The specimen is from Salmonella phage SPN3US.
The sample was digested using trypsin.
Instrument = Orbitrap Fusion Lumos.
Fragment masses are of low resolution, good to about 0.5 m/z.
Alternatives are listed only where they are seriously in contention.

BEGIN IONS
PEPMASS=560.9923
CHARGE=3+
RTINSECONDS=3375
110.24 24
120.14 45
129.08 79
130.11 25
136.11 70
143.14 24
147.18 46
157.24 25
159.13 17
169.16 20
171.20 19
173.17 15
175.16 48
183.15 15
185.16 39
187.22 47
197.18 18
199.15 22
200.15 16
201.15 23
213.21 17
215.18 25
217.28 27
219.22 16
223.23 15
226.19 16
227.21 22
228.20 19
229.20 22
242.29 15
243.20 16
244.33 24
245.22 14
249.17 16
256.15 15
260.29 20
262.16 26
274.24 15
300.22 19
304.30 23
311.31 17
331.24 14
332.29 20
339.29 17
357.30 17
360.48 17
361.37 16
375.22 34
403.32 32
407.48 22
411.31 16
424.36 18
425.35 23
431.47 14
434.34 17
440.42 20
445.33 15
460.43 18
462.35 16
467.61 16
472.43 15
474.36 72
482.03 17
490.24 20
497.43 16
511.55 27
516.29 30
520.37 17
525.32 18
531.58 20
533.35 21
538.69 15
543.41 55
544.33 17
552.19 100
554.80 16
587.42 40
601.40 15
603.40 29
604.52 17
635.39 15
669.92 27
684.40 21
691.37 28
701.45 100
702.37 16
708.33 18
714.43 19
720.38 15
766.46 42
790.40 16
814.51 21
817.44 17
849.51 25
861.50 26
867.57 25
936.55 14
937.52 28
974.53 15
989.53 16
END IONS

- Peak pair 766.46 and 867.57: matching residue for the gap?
  The peaks are 101.11 apart, matching threonine (T) with residue mass 101.05.

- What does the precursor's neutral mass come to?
  Neutral mass: 1679.955 Da; formula: (m/z − 1.00728) × 3.

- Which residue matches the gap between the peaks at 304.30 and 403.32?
  The gap comes to 99.02. The residue that fits is valine (V), residue mass 99.07.

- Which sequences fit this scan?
  TLKPAPTGTINLAVER
Est. probability: 99%

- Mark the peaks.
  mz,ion
175.16,y1
187.22,a2
197.18,b2-H2O
215.18,b2
304.30,y2
403.32,y3
434.34,b9²⁺
440.42,b4
474.36,y4
587.42,y5
669.92,y13²⁺
684.40,y6-NH3
701.45,y6
702.37,y6 13C
766.46,b8
814.51,y7
867.57,b9

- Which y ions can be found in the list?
  y1, y2, y3, y4, y5, y6, y7 and y13.